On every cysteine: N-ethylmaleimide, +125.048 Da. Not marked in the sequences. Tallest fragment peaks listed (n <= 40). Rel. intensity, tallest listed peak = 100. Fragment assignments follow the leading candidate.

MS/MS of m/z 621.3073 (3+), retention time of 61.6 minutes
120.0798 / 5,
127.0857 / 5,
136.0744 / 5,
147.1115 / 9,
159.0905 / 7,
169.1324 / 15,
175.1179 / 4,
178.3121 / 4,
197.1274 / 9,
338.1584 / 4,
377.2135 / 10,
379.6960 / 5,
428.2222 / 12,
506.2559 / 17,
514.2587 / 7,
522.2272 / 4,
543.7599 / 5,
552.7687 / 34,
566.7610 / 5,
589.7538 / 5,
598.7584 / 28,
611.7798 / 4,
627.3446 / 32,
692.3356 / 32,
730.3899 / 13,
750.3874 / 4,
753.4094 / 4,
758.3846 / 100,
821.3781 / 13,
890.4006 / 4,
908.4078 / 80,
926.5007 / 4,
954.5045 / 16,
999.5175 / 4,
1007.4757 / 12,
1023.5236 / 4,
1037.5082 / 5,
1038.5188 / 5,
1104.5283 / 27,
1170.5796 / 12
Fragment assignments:
175.1179: y1 +R
377.2135: y3 +TT
506.2559: y4 +E
692.3356: y5 +W
821.3781: y6 +E
908.4078: y7 +S
1007.4757: y8 +V
1104.5283: y9 +P
552.7687: y9^2+
514.2587: b4
627.3446: b5 +L
758.3846: b6 +M
379.6960: b6^2+
428.2222: b7^2+ +P
954.5045: b8 +V
1170.5796: b10 +SE
338.1584: y5-NH3^2+
890.4006: y7-H2O
543.7599: y9-H2O^2+
127.0857: b2-NH3^2+
1023.5236: b9-H2O
730.3899: a6
169.1324: internal PV-CO
197.1274: internal PV
159.0905: Imm-W
First choice: IRDELMPVSEWETTR
Estimated confidence: firm, 99%
Modifications: none
Formula: C80H128N22O27S
Intensity explained: 83%
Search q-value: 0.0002
Source protein: Uncharacterized protein (FGENESH: predicted gene_12.57, A0A0K3CS74)
Neutral mass: 1860.900 Da

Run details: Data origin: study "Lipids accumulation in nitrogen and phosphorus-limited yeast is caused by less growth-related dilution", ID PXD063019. Organisms in this study: Yarrowia lipolytica and Rhodotorula toruloides. The sample: strain: IFO0880; material: cells; method: label-free data-dependent acquisition, Orbitrap Fusion Lumos. Enzyme: trypsin. Fragmented using HCD.